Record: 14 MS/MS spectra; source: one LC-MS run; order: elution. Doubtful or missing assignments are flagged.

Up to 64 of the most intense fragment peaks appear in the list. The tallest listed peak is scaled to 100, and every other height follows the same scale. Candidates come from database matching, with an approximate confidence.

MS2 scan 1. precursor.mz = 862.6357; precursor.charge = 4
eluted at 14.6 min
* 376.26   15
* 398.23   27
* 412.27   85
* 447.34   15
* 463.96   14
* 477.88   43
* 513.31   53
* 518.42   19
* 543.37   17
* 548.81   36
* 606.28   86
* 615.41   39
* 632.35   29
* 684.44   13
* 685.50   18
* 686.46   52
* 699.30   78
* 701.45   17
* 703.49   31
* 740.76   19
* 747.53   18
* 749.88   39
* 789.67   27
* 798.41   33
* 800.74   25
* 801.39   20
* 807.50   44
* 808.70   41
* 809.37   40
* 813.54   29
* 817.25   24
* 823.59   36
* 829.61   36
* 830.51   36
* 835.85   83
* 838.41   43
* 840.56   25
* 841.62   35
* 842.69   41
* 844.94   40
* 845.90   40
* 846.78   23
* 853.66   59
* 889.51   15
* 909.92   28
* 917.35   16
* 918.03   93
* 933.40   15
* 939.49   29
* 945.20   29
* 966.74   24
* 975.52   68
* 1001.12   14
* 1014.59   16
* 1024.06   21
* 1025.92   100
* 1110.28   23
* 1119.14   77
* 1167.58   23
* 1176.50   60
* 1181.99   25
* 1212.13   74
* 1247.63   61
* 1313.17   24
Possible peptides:
1. (+229.16)-QAGEAHMAADGETN(+0.98)GSC(+57.02)ENSDASSHANAAK(+229.16) - 98%
Calculated mass: 3446.5105 Da | Precursor mass error: +0.9 ppm | Intensity explained: 58% | Backbone bonds with an ion: 20 of 29 | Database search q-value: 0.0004
Fragment matches: y1 +K(+229.16) 376.26, y2 +A 447.34, y3 +A 518.42, y4 +N 632.35, y5 +A 703.49, y6 +H 840.56, y8 +SS 1014.59, y9++ +A 543.37, y12++ +NSD 701.45, y15++ +SC(+57.02)E 889.51, y16++ +G 918.03, y17++ +N(+0.98) 975.52, y18++ +T 1025.92, y20++ +GE 1119.14, y21++ +D 1176.50, y22++ +A 1212.13, y23++ +A 1247.63, y24++ +M 1313.17, b4 615.41, b5 +A 686.46, b6 +H 823.59, b7++ +M 477.88, b8++ +A 513.31, b9++ +A 548.81, b13++ 749.88, b14++ +N(+0.98) 807.50, b15++ +G 835.85, b18++ +SC(+57.02)E 1024.06, b21++ +NSD 1181.99, y5-H2O 685.50, y17-H2O++ 966.74, y20-H2O++ 1110.28, b6++ or b2-NH3 412.27

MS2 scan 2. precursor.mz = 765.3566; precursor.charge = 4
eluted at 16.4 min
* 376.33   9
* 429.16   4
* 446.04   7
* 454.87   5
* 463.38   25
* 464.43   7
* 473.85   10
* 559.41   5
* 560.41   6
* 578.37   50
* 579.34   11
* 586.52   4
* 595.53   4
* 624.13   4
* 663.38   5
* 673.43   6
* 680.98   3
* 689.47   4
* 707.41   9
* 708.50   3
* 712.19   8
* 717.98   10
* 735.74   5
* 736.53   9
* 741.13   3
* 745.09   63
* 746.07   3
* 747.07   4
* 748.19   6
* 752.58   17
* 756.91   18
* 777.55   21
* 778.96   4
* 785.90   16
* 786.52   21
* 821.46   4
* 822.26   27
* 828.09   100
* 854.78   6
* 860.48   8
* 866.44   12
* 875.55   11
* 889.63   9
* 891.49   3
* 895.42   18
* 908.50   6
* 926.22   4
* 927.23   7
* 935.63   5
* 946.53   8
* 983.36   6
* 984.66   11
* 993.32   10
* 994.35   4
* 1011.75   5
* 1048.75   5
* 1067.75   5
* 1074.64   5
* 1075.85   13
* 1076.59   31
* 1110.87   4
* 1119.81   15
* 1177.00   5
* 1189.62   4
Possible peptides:
1. (+229.16)-TLN(+0.98)GGSDAQDGNQPQHNGESNEDSK(+229.16) - 95%
Calculated mass: 3057.3913 Da | Precursor mass error: +1.9 ppm | Intensity explained: 44% | Backbone bonds with an ion: 15 of 24 | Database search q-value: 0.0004
Fragment matches: y1 +K(+229.16) 376.33, y2 +S 463.38, y3 +D 578.37, y4 +E 707.41, y5 +N 821.46, y6 +S 908.50, y6++ 454.87, y12++ 785.90, y15++ +GNQ 935.63, y16++ +D 993.32, b3 +(+229.16)-TLN(+0.98) 559.41, b5 +GG 673.43, b7 +SD 875.55, b8 +A 946.53, b8++ 473.85, b9 +Q 1074.64, b10 +D 1189.62, b12++ +GN 680.98, b13++ +Q 745.09, b18++ 1011.75, b19++ +E 1075.85, b20++ +S 1119.81, y3-H2O 560.41, y4-H2O 689.47, y6-NH3 891.49, y2 M+1 464.43, y3 M+1 579.34, y4 M+1 708.50

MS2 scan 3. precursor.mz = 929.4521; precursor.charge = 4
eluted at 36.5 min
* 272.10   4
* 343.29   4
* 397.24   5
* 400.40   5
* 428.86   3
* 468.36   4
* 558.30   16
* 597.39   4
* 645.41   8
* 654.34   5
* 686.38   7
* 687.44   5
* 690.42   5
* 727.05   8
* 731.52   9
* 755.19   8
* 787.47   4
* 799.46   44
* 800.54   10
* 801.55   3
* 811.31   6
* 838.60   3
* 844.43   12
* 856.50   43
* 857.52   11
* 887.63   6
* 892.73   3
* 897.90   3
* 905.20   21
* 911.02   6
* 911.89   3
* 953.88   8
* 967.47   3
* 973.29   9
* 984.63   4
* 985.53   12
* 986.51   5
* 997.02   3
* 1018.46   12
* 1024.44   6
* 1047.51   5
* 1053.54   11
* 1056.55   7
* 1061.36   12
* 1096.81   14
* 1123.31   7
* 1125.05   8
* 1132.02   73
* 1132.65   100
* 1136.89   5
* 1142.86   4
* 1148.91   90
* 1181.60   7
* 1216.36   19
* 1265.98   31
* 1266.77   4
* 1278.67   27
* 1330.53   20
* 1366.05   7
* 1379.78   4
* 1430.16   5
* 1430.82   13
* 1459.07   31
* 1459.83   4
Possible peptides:
1. (+229.16)-SSPGQ(+0.98)PEAGPEGAQERPSQAAPAVEAEGPGSSQAPR - 60%
2. (+229.16)-SSPGQPEAGPEGAQ(+0.98)ERPSQAAPAVEAEGPGSSQAPR - 15%
3. (+229.16)-SSPGQPEAGPEGAQER(+0.98)PSQAAPAVEAEGPGSSQAPR - 10%
Too few site-determining ions to place the modification firmly.
Fragment matches (top candidate): y2 +PR 272.10, y3 +A 343.29, y5 +SQ 558.30, y6 +S 645.41, y8 +PG 799.46, y8++ 400.40, y9 +G 856.50, y9++ 428.86, y10 +E 985.53, y11 +A 1056.55, y15++ 727.05, y22+++ 731.52, y32+++ 1053.54, b5 687.44, b8 +PEA 984.63, b18++ 997.02, b19++ +Q 1061.36, b21++ +AA 1132.02, b23++ +PA 1216.36, b24++ +V 1265.98, b25++ +E 1330.53, b27++ +AE 1430.16, b28++ +G 1459.07, b9-NH3 1024.44, y20++ or b17++ 953.88, y22++ or b20++ 1096.81, y8 M+1 800.54, y9 M+1 857.52, y10 M+1 986.51

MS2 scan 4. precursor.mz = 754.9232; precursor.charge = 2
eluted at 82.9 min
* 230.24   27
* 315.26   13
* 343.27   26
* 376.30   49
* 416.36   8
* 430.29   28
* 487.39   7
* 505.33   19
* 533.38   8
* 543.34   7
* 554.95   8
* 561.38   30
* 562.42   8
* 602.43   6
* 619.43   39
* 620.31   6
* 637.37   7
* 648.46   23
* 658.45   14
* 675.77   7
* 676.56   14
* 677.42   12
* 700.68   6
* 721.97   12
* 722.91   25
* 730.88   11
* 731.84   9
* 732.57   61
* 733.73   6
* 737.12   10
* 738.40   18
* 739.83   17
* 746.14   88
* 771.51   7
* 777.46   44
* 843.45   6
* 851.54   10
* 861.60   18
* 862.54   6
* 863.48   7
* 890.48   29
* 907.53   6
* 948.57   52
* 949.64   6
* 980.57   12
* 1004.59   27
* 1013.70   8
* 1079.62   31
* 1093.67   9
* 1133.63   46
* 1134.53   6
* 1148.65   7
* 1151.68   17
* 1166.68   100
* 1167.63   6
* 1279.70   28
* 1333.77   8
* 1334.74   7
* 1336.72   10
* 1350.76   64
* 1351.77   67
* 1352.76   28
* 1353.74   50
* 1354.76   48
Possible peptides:
1. (+229.16)-LSMSQ(+0.98)LNEK(+229.16) - 99%
Calculated mass: 1507.8322 Da | Precursor mass error: -0.2 ppm | Intensity explained: 57% | Backbone bonds with an ion: 8 of 8 | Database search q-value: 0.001
Fragment matches: y1 +K(+229.16) 376.30, y2 +E 505.33, y3 +N 619.43, y4 +L 732.57, y5 +Q(+0.98) 861.60, y6 +S 948.57, y7 +M 1079.62, y8 +S 1166.68, b1 +(+229.16)-L 343.27, b2 +S 430.29, b3 +M 561.38, b4 +S 648.46, b5 +Q(+0.98) 777.46, b6 +L 890.48, b7 +N 1004.59, b8 +E 1133.63, y2-H2O 487.39, y3-NH3 602.43, y5-H2O 843.45, y8-H2O 1148.65, b3-H2O 543.34, a1 315.26, a3 533.38, precursor-H2O++ 746.14, b3 M+1 562.42, y3 M+1 620.31, y4 M+1 733.73, y6 M+1 949.64, b8 M+1 1134.53, y8 M+1 1167.63

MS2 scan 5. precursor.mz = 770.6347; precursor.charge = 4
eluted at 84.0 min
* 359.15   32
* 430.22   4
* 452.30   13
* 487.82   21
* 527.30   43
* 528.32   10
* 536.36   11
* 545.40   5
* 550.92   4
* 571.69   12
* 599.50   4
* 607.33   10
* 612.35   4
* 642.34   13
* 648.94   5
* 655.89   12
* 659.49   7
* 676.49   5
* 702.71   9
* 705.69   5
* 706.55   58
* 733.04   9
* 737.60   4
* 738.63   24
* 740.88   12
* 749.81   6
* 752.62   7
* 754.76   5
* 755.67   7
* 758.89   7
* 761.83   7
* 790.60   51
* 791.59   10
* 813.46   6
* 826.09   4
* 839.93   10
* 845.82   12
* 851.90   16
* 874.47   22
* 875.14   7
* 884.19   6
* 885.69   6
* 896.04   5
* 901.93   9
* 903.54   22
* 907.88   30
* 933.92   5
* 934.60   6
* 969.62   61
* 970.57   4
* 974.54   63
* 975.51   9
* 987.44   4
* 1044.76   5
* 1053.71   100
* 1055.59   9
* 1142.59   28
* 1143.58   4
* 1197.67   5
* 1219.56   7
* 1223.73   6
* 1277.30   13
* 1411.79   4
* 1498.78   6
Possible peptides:
1. (+229.16)-SLN(+0.98)GGDEAPAPASTPQEDK(+229.16)LDPAPEN - 85%
Calculated mass: 3078.5035 Da | Precursor mass error: +2.0 ppm | Intensity explained: 53% | Backbone bonds with an ion: 12 of 25 | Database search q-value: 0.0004
Fragment matches: y3 +PEN 359.15, y4 +A 430.22, y5 +P 527.30, y6 +D 642.34, y14++ 885.69, y16++ +PA 969.62, y18++ +PA 1053.71, b3 +(+229.16)-SLN(+0.98) 545.40, b5 +GG 659.49, b7 +DE 903.54, b7++ 452.30, b8 +A 974.54, b8++ 487.82, b9++ +P 536.36, b10 +A 1142.59, b12++ +PA 655.89, b14 +ST 1498.78, b21++ 1277.30, y18-H2O++ 1044.76, b14-H2O++ 740.88, b8 M+1 975.51, b10 M+1 1143.58

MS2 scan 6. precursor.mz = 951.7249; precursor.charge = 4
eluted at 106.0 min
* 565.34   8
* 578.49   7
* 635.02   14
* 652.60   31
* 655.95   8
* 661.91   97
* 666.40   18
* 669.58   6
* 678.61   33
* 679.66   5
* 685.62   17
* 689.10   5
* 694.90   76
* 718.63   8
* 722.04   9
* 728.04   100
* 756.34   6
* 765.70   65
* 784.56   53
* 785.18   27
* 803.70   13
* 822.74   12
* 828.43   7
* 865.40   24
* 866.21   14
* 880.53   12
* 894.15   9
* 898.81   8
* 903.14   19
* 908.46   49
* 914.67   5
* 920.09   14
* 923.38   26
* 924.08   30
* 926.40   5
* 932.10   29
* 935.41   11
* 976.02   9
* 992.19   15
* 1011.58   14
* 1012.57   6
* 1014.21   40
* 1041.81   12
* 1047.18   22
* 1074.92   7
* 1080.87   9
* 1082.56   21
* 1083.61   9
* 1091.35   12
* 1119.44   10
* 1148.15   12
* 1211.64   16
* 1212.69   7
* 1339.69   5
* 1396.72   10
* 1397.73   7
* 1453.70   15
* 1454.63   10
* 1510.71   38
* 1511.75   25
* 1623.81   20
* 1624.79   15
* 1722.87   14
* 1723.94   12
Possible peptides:
1. (+229.16)-TERPVNSAALSPN(+0.98)YDHVVLGGGQEAMDVTTTSTR - 85%
2. (+229.16)-TERPVN(+0.98)SAALSPNYDHVVLGGGQEAMDVTTTSTR - 10%
Too few site-determining ions to place the modification firmly.
Calculated mass: 3802.8635 Da | Precursor mass error: +1.8 ppm | Intensity explained: 62% | Backbone bonds with an ion: 18 of 33
Fragment matches (top candidate): y5 565.34, y6 +T 666.40, y8 +DV 880.53, y9 +M 1011.58, y10 +A 1082.56, y11 +E 1211.64, y12 +Q 1339.69, y13 +G 1396.72, y14 +G 1453.70, y15 +G 1510.71, y15++ 756.34, y16 +L 1623.81, y17 +V 1722.87, y21++ 1119.44, b9++ 578.49, b10++ +L 635.02, b11++ +S 678.61, b16++ 992.19, b17++ +V 1041.81, b17+++ 694.90, b18++ +V 1091.35, b18+++ 728.04, b19+++ +L 765.70, b22+++ +GGG 822.74, b25+++ +QEA 932.10, b27+++ +MD 1014.21, b28+++ +V 1047.18, b29+++ +T 1080.87, b24+++ or b6-H2O 908.46, y9 M+1 1012.57, y10 M+1 1083.61, y11 M+1 1212.69, y13 M+1 1397.73, y14 M+1 1454.63, y15 M+1 1511.75, y16 M+1 1624.79, y17 M+1 1723.94

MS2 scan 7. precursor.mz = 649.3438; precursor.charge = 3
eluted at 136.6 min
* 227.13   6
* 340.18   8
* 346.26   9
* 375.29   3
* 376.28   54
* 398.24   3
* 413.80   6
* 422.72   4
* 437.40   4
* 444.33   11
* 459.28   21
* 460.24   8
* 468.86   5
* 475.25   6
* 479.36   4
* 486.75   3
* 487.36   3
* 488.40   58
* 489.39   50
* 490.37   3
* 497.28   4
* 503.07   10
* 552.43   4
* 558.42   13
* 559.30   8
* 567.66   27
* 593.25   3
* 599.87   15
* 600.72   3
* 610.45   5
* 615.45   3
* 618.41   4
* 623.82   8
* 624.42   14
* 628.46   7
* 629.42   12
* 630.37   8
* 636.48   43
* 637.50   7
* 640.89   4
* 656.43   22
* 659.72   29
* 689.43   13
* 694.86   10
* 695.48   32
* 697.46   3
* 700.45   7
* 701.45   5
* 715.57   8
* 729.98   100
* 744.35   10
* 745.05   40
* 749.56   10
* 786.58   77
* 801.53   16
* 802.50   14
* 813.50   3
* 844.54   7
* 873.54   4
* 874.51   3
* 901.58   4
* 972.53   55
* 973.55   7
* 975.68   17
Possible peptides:
1. (+229.16)-C(+57.02)LGGQQMELAAVINGR - 90%
Calculated mass: 1945.0076 Da | Precursor mass error: +1.0 ppm | Intensity explained: 21% | Backbone bonds with an ion: 7 of 15 | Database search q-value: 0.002
Fragment matches: y3 +NGR 346.26, y4 +I 459.28, y5 +V 558.42, y6 +A 629.42, y7 +A 700.45, y8 +L 813.50, b6 873.54, b8++ +ME 567.66, b9++ +L 623.82, b10++ +A 659.72, b11++ +A 694.86, b12++ +V 744.35, y12-H2O++ 656.43, a2 475.25, b2 or b7++ 503.07, y4 M+1 460.24

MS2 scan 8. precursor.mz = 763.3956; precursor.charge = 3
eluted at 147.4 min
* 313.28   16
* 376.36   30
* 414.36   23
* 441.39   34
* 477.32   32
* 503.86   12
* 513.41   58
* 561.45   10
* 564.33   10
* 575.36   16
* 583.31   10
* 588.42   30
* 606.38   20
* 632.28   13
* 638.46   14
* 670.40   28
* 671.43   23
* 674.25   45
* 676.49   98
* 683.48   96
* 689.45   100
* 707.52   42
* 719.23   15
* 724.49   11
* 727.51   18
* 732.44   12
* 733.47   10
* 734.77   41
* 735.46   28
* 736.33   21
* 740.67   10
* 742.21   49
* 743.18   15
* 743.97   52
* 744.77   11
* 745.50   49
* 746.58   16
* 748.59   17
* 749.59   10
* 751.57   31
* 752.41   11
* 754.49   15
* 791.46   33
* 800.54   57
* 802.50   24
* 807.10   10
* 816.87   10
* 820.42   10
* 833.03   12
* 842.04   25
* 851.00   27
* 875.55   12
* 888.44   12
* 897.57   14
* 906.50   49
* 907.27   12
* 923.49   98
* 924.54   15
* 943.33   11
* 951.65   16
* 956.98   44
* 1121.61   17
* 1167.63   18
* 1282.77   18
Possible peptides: no peptide assigned

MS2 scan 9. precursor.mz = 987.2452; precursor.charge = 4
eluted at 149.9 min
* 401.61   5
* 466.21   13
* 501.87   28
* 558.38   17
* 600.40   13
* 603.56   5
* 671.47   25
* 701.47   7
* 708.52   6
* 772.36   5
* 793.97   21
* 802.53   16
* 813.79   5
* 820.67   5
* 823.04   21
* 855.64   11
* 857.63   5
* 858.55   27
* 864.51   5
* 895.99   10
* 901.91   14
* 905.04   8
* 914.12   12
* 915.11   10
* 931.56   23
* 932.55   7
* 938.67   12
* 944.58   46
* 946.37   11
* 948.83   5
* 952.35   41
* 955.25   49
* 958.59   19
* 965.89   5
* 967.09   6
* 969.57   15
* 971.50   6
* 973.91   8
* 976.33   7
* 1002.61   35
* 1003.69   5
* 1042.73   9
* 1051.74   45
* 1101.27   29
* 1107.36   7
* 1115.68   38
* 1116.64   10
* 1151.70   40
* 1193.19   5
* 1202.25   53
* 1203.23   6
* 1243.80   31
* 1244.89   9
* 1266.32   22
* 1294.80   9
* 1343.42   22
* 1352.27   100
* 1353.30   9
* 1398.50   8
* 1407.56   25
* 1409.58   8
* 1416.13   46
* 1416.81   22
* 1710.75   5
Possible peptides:
1. (+229.16)-ELQAMEALQN(+0.98)GQTTVEGSIEGQSAGAASHAMIEK(+229.16) - 70%
2. (+229.16)-ELQAMEALQ(+0.98)NGQTTVEGSIEGQSAGAASHAMIEK(+229.16) - 10%
Too few site-determining ions to place the modification firmly.
Fragment matches (top candidate): y5 820.67, y10 1243.80, y14++ 793.97, y15++ +E 858.55, y17++ +SI 958.59, y19++ +EG 1051.74, y20++ +V 1101.27, y21++ +T 1151.70, y22++ +T 1202.25, y23++ +Q 1266.32, y24++ +G 1294.80, y25+++ +N(+0.98) 901.91, y26+++ +Q 944.58, b3 +(+229.16)-ELQ 600.40, b4 +A 671.47, b5 +M 802.53, b6 +E 931.56, b7 +A 1002.61, b7++ 501.87, b11++ 708.52, b13++ +QT 823.04, y19-H2O++ 1042.73, y22-H2O++ 1193.19, b19-H2O++ 1107.36, y8++ or b8++ 558.38, y8 or b8 1115.68, b24-H2O++ or y25-H2O++ 1343.42, y25++ or b24++ 1352.27, b26-H2O++ or y26-H2O++ 1407.56, y26++ or b26++ 1416.13, b6 M+1 932.55, b7 M+1 1003.69, y10 M+1 1244.89

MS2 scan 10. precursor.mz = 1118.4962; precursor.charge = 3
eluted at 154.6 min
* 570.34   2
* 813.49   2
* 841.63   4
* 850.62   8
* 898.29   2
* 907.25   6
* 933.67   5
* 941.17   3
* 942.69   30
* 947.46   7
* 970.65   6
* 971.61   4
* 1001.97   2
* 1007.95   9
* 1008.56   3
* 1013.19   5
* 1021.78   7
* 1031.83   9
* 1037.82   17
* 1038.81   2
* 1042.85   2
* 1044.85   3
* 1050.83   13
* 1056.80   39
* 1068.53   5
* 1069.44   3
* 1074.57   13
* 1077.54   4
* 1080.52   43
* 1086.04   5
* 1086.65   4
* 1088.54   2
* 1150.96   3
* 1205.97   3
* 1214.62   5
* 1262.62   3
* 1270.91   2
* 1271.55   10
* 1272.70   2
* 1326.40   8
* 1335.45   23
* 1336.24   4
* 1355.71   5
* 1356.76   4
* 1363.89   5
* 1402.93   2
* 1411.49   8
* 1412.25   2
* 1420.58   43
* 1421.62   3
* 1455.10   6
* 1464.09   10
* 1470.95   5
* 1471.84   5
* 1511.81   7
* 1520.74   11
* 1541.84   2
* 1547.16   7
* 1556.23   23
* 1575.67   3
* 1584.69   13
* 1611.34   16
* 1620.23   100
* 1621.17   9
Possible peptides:
1. DSGC(+57.02)FEGSESGRDDAELAGTEEQLQGLSLAGAP - 90%
Calculated mass: 3352.4637 Da | Precursor mass error: +0.9 ppm | Intensity explained: 20% | Backbone bonds with an ion: 8 of 32 | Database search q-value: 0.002
Fragment matches: y9 813.49, y16 1541.84, b18++ 942.69, b21++ +GTE 1086.04, b23++ +EQ 1214.62, b25++ +LQ 1335.45, b27++ +GL 1420.58, b28++ +S 1464.09, b27-H2O++ or b27-NH3++ 1411.49

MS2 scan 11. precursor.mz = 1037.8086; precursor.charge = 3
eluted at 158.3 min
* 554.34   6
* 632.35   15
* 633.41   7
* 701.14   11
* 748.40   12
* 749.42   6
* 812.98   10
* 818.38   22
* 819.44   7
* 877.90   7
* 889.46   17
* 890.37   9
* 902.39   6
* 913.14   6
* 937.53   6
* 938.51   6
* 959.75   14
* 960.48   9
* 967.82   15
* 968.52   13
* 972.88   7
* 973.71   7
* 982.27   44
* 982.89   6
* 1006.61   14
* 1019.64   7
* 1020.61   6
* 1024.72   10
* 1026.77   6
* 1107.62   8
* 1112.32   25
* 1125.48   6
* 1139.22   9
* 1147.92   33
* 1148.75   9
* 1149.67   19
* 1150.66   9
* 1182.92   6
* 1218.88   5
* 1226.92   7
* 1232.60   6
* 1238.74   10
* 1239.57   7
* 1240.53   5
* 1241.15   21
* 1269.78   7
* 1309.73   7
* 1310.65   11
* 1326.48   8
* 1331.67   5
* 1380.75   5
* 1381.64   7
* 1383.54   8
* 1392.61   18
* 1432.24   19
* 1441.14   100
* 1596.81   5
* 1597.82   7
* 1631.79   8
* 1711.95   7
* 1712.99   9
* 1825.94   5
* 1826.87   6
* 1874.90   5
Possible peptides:
1. (+229.16)-VSC(+57.02)GDEFTIAATDDNHIFAWGN(+0.98)GGNGR - 65%
2. (+229.16)-VSC(+57.02)GDEFTIAATDDNHIFAWGNGGN(+0.98)GR - 25%
Too few site-determining ions to place the modification firmly.
Fragment matches (top candidate): y7 632.35, y8 +W 818.38, y9 +A 889.46, y11 +IF 1149.67, y13++ +NH 701.14, y18++ 937.53, b4 633.41, b5 +D 748.40, b8 +EFT 1125.48, b9 +I 1238.74, b10 +A 1309.73, b11 +A 1380.75, b13 +TD 1596.81, b14 +D 1711.95, b15 +N 1825.94, b16++ +H 982.27, b18++ +IF 1112.32, b19++ +A 1147.92, b22++ +WGN(+0.98) 1326.48, b7-H2O 1006.61, b8-H2O 1107.62, y8 M+1 819.44, y9 M+1 890.37, y11 M+1 1150.66, b9 M+1 1239.57, b14 M+1 1712.99, b15 M+1 1826.87

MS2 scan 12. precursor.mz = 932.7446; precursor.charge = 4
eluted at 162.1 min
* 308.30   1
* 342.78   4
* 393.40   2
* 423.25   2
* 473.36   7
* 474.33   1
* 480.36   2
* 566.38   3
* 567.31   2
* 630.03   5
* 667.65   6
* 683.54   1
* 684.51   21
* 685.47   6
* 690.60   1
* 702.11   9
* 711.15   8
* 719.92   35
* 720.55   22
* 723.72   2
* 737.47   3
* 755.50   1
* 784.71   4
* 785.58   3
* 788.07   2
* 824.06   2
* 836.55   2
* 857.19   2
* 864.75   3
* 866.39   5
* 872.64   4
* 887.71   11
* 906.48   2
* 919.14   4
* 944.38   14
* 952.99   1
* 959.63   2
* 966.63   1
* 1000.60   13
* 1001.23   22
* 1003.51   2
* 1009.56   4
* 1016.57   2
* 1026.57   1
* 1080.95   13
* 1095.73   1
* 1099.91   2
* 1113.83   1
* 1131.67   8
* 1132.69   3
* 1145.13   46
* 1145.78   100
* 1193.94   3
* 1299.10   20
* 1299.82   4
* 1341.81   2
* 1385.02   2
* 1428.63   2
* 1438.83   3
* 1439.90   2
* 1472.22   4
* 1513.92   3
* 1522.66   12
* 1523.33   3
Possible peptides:
1. (+229.16)-FEK(+229.16)PENEIEAQLIC(+57.02)EPPIN(+0.98)GSSTPNPK(+229.16) via the M+1 peak - 90%
Calculated mass: 3725.9431 Da | Intensity explained: 51% | Backbone bonds with an ion: 14 of 26
Fragment matches: y2 +PK(+229.16) 473.36, y4 +PN 684.51, y4++ 342.78, y6 +ST 872.64, y7 +S 959.63, y8 +G 1016.57, y9 +N(+0.98) 1131.67, y9++ 566.38, y12 +PPI 1438.83, y12++ 719.92, y13++ +E 784.71, y14++ +C(+57.02) 864.75, b8++ 723.72, b9++ +E 788.07, b11++ +AQ 887.71, b12++ +L 944.38, b13++ +I 1000.60, b14++ +C(+57.02) 1080.95, b15++ +E 1145.13, b16++ +P 1193.94, b18++ +PI 1299.10, b20++ +N(+0.98)G 1385.02, b23++ +SST 1522.66, y2 M+1 474.33, y4 M+1 685.47, y9 M+1 1132.69, y12 M+1 1439.90

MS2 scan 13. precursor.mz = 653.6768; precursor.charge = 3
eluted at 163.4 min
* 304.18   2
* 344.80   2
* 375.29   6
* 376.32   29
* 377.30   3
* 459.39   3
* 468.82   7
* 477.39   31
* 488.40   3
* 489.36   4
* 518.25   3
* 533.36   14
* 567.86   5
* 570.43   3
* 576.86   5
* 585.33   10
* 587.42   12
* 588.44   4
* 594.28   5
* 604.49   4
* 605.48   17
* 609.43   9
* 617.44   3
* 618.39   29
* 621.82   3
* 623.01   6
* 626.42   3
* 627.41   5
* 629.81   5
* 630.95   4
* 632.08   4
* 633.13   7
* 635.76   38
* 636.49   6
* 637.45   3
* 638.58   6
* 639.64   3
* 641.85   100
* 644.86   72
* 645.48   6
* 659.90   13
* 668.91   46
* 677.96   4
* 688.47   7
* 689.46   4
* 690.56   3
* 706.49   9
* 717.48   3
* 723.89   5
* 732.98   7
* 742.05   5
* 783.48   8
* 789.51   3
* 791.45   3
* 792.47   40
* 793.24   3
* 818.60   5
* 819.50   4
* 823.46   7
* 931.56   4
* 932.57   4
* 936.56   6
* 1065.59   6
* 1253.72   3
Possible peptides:
1. (+229.16)-M(+15.99)W(+31.99)EVLESTTQTK(+229.16) - 85%
Calculated mass: 1958.0072 Da | Precursor mass error: +0.7 ppm | Intensity explained: 36% | Backbone bonds with an ion: 8 of 11 | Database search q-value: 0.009
Fragment matches: y1 +K(+229.16) 376.32, y2 +T 477.39, y3 +Q 605.48, y4 +T 706.49, b4 823.46, b5 +L 936.56, b6 +E 1065.59, b6++ 533.36, b7++ +S 576.86, b8 +T 1253.72, b8++ 627.41, b9++ +T 677.96, b10++ +Q 742.05, y2-H2O 459.39, y3-H2O 587.42, y4-H2O 688.47, y5-H2O 789.51, y9-H2O++ 609.43, b9-H2O++ 668.91, y9++ or b8-H2O++ 618.39

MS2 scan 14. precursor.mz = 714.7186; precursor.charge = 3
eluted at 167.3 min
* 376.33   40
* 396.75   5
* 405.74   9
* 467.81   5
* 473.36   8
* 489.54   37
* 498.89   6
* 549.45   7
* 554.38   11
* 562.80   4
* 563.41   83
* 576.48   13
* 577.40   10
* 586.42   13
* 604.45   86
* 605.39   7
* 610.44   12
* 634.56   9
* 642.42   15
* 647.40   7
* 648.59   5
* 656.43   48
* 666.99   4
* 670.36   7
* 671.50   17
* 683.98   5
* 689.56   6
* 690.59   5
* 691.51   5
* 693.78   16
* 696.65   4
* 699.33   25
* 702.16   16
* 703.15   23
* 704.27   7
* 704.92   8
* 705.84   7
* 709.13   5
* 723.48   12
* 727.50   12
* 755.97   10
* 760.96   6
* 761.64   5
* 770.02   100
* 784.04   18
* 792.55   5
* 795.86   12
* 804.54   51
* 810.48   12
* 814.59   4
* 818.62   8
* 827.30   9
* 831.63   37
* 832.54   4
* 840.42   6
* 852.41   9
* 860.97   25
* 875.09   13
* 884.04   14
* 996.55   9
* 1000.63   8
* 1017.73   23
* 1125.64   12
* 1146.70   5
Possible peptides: no reliable match

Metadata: The origin of the sample is Homo sapiens. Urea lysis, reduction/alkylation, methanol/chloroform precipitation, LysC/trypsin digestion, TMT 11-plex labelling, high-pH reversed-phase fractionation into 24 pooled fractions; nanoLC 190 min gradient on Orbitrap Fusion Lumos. Recorded for this sample: run type: fraction series; strain: Jurkat; material: cells; health: T-cell acute lymphoblastic leukemia cell line; time: 4 hours; tmt channels: vehicle (DMSO) x3, ALV1 1 µM, ALV2 1 µM; fraction: 11. The protein sample was treated with trypsin for digestion. Spectra were acquired by CID fragmentation; the instrument was Orbitrap Fusion Lumos. Low-resolution MS/MS; allow 0.5 m/z on fragment masses.